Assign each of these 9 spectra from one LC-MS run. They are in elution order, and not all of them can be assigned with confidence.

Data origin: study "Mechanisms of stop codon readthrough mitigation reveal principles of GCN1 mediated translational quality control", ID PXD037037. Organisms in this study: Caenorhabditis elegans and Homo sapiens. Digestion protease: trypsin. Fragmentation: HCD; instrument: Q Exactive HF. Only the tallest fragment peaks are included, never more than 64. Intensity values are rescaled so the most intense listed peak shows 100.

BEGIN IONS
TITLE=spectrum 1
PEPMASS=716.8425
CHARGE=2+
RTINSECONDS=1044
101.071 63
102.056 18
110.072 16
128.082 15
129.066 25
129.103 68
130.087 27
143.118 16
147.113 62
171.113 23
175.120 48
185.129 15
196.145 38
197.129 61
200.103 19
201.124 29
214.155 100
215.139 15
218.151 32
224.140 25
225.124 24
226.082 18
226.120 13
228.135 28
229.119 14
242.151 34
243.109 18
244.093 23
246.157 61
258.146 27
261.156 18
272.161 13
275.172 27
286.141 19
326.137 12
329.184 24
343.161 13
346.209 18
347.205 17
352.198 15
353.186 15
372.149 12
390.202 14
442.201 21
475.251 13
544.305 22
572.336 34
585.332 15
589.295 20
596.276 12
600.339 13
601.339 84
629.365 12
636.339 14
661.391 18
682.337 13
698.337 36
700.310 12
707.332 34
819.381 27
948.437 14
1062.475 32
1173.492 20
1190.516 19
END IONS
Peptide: QIQNETENEQAK picked at isotope +1 (confidence 0.99)
Chemical formula: C57H94N18O25
Share of listed intensity explained: 45%
Measured neutral mass: 1431.670 Da (M+1 peak)
Stretches of unproven order: Q1-I2, T6-E7
Ion assignments: a2 (214.155) | y1-H2O (129.103) | a1 (101.071) | y1 (147.113) | b2 (242.151) | precursor-H2O^2 (707.332) | y9 (1062.475) | y2 (218.151) | y2-NH3 (201.124) | y7 (819.381) | y1-NH3 (130.087) | b2-H2O (224.140) | b2-NH3 (225.124) | y3-NH3 (329.184) | y5 (589.295) | y10-NH3 (1173.492) | y10 (1190.516) | immonium E (102.056) | y3 (346.209) | b3-NH3 (353.186) | b3-H2O (352.198) | y8 (948.437) | y4 (475.251) | b5-NH3 (596.276) | internal QNE (372.149)

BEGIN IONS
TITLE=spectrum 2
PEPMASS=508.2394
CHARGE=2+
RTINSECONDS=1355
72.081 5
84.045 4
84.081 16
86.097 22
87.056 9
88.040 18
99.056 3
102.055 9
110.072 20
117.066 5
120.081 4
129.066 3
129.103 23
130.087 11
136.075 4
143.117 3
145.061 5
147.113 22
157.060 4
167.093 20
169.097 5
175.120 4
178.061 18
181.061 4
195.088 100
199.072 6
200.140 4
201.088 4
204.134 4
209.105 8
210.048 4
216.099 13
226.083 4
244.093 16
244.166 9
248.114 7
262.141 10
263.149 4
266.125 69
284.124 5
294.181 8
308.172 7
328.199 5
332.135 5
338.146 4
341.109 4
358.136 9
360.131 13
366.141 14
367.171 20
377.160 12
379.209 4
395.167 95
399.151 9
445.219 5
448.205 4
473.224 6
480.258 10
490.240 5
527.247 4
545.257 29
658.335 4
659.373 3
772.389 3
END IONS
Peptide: NENLPADDK (confidence 0.99)
Chemical formula: C41H66N12O18
Share of listed intensity explained: 31%
Measured neutral mass: 1014.464 Da
Stretches of unproven order: N1-E2, A6-D7
Ion assignments: y5 (545.257) | y1-H2O (129.103) | immonium L/I (86.097) | y1 (147.113) | immonium D (88.040) | immonium K-NH3 (84.081) | b2 (244.093) | a2 (216.099) | y1-NH3 (130.087) | y2 (262.141) | a1 (87.056) | immonium E (102.055) | b3 (358.136) | internal PADD (399.151) | internal PAD (284.124) | y4 (448.205) | y6 (658.335) | b2-H2O (226.083) | b3-NH3 (341.109) | immonium E-H2O (84.045) | y5-H2O (527.247) | y7 (772.389)

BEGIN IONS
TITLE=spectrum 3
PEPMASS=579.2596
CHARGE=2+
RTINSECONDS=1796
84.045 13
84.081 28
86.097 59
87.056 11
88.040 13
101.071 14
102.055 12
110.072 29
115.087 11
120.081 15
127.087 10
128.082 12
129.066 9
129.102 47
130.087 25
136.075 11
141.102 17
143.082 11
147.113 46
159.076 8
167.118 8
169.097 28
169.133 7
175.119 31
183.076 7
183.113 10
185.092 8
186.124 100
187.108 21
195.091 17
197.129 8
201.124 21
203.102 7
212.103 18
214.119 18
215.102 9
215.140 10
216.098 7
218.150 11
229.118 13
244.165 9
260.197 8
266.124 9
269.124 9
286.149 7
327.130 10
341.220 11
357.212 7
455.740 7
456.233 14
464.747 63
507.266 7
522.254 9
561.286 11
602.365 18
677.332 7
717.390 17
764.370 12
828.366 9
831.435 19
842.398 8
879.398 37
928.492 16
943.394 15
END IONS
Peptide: NVDSSM[Oxidation]GFQR picked at isotope +1 (confidence 0.60) or something else (confidence 0.40)
Measured neutral mass: 1156.505 Da (M+1 peak)
Ion assignments: a2 (186.124) | y8-CH4SO (879.398) | y1 (175.119) | b2 (214.119) | immonium F (120.081) | y8 (943.394) | immonium Q (101.071) | immonium Q-NH3 (84.045) | immonium D (88.040) | y7-CH4SO (764.370) | a1 (87.056) | y7 (828.366) | y2-NH3 (286.149) | y4 (507.266)

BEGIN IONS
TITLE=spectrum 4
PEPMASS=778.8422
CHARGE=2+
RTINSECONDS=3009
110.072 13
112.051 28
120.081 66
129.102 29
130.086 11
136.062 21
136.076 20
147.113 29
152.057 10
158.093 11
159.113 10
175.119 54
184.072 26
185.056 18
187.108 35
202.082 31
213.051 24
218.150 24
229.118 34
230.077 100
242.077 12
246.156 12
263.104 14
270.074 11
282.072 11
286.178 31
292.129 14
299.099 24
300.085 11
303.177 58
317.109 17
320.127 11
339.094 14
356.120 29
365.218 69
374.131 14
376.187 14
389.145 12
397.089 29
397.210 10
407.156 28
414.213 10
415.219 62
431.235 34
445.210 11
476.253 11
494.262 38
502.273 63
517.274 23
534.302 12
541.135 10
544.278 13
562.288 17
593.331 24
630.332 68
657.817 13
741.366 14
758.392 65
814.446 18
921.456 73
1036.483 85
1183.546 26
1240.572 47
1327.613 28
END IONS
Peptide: N[Deamidated]NSGFDYQQAQGAR (confidence 0.75) or NN[Deamidated]SGFDYQQAQGAR (confidence 0.20)
Measured neutral mass: 1555.670 Da
Ion assignments (top candidate): b2 (230.077) | y9 (1036.483) | y8 (921.456) | y6 (630.332) | immonium F (120.081) | y7 (758.392) | y5 (502.273) | y3 (303.177) | y1 (175.119) | y11 (1240.572) | y4 (431.235) | a2 (202.082) | b4-H2O (356.120) | y12 (1327.613) | internal DYQ (407.156) | y10 (1183.546) | b3-H2O (299.099) | b2-NH3 (213.051) | immonium Y (136.076) | b3 (317.109) | internal YQ (292.129) | y7-NH3 (741.366) | internal FD (263.104) | b4 (374.131) | y2 (246.156) | y1-NH3 (158.093) | internal GFD (320.127) | b3-NH3 (300.085) | y4-NH3 (414.213)

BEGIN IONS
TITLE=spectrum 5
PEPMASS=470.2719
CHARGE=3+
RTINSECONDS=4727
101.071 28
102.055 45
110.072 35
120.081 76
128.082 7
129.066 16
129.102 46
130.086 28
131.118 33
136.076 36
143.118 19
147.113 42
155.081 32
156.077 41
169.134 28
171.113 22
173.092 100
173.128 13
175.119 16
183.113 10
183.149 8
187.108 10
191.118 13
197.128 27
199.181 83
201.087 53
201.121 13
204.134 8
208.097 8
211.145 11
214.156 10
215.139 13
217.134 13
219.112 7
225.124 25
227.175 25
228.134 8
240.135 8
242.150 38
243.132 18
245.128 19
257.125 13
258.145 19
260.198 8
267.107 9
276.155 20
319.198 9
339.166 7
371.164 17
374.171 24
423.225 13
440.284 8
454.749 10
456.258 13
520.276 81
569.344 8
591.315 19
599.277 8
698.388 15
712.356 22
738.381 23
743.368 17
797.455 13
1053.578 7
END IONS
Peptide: LQIGAQVELHTAK picked at isotope +1 (confidence 0.99)
Chemical formula: C62H106N18O19
Share of listed intensity explained: 26%
Measured neutral mass: 1407.794 Da (M+1 peak)
Stretches of unproven order: L1-Q2, G4-Q6, T11-A12
Ion assignments: y1-H2O (129.102) | immonium E (102.055) | y1 (147.113) | b2 (242.150) | immonium H (110.072) | immonium Q (101.071) | y1-NH3 (130.086) | b2-NH3 (225.124) | y6 (698.388) | y2-NH3 (201.121) | y4 (456.258) | y7 (797.455) | y8-NH3^2 (454.749) | a2 (214.156) | y3 (319.198) | y5 (569.344) | y10 (1053.578)

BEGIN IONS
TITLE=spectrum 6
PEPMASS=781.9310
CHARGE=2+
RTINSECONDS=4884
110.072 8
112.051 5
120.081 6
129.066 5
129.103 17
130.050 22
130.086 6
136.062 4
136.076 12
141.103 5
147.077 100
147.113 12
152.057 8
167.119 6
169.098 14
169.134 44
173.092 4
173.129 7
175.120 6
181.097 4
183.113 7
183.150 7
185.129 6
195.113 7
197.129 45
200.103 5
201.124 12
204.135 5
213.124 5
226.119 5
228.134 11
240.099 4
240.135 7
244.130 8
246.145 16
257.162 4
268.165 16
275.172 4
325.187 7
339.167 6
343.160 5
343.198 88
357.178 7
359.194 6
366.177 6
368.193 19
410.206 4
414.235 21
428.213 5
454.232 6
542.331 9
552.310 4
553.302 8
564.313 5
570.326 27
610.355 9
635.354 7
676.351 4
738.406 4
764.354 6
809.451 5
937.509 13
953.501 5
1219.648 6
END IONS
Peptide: KDVQVPAAQP[Oxidation]VAPVQ (confidence 0.65) or something else (confidence 0.35)
Measured neutral mass: 1561.847 Da
Ion assignments: y1 (147.077) | b3 (343.198) | internal VP (197.129) | internal VP-CO (169.134) | b5 (570.326) | y1-NH3 (130.050) | y4 (414.235) | internal PAAQ (368.193) | y2 (246.145) | internal VPA (268.165) | internal PA (169.098) | b9 (937.509) | y2-H2O (228.134) | a5 (542.331) | b5-NH3 (553.302) | b2 (244.130) | b3-H2O (325.187) | internal PAA (240.135) | b4-NH3 (454.232) | internal P[Oxidation]V-CO (185.129) | b8 (809.451) | internal P[Oxidation]V (213.124) | internal PA-CO (141.103) | internal DVQ (343.160) | b2-H2O (226.119) | internal AQ (200.103) | y1-H2O (129.066) | b5-H2O (552.310)

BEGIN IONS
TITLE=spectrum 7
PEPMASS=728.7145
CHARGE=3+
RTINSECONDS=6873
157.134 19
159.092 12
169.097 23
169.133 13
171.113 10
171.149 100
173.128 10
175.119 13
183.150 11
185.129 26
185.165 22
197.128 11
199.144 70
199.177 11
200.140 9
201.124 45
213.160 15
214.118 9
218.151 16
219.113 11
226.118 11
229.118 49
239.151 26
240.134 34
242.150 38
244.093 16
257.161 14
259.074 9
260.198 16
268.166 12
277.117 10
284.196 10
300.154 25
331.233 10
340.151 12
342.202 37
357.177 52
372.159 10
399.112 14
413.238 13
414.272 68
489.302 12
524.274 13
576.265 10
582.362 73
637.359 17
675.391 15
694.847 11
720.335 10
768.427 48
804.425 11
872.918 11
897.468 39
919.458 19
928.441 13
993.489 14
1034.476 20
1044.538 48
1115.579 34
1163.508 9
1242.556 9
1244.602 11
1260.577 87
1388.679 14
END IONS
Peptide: VVLQDIQKPEN[Deamidated]DEWGTALK (confidence 0.99)
Chemical formula: C97H154N24O33
Share of listed intensity explained: 38%
Measured neutral mass: 2183.122 Da
Stretches of unproven order: L3-Q4, D5-Q7, G15-T16, L18-K19
Ion assignments: a2 (171.149) | y11 (1260.577) | b2 (199.144) | y4-H2O (414.272) | internal LQD (357.177) | y9 (1034.476) | y8 (919.458) | y2 (260.198) | y6 (675.391) | y17^2 (993.489) | y12 (1388.679) | y16-NH3^2 (928.441) | y5 (489.302) | immonium W (159.092) | y15^2 (872.918) | y12^2 (694.847) | y7 (804.425) | y3 (331.233) | y10 (1163.508) | y11-H2O (1242.556)

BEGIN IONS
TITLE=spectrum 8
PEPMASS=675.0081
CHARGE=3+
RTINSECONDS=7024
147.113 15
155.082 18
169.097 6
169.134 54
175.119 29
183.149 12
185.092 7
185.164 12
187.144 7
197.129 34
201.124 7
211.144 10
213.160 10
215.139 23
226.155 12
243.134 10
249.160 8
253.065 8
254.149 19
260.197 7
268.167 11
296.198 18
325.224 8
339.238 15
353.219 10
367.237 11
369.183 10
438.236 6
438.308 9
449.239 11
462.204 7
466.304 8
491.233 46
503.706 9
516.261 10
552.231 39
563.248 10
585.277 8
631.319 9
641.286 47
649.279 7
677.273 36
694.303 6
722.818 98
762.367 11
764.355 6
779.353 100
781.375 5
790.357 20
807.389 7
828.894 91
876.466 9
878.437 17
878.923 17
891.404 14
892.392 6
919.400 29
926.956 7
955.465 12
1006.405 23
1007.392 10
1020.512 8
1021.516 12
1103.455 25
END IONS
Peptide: no peptide assigned
Measured neutral mass: 2022.002 Da

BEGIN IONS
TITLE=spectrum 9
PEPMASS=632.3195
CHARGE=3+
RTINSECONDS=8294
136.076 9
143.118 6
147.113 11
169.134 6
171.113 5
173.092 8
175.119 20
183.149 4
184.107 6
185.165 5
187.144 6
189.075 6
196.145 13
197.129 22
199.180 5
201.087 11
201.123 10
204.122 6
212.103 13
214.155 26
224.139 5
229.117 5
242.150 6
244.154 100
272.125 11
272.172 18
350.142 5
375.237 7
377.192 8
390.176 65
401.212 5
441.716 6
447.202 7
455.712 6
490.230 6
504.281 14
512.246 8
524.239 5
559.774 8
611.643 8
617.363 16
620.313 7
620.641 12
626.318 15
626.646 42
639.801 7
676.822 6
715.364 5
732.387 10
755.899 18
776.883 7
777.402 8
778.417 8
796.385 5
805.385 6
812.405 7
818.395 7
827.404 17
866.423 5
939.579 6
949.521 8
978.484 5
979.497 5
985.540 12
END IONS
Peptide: QITSISIEPGVDIEVTR with a calcium ion in place of two protons (+37.947 Da) (unlocalised) (confidence 0.90)
Measured neutral mass: 1893.937 Da
Ion assignments: precursor-NH3^3 (626.646) | a2 (214.155) | y1 (175.119) | y15^2 (827.404) | y5 (617.363) | precursor-H2O^3 (626.318) | y4 (504.281) | y9 (985.540) | internal GVD (272.125) | y6 (732.387) | y3 (375.237) | y14^2 (776.883) | y15-H2O^2 (818.395) | b2 (242.150) | y12^2 (676.822) | b2-H2O (224.139) | y6-NH3 (715.364)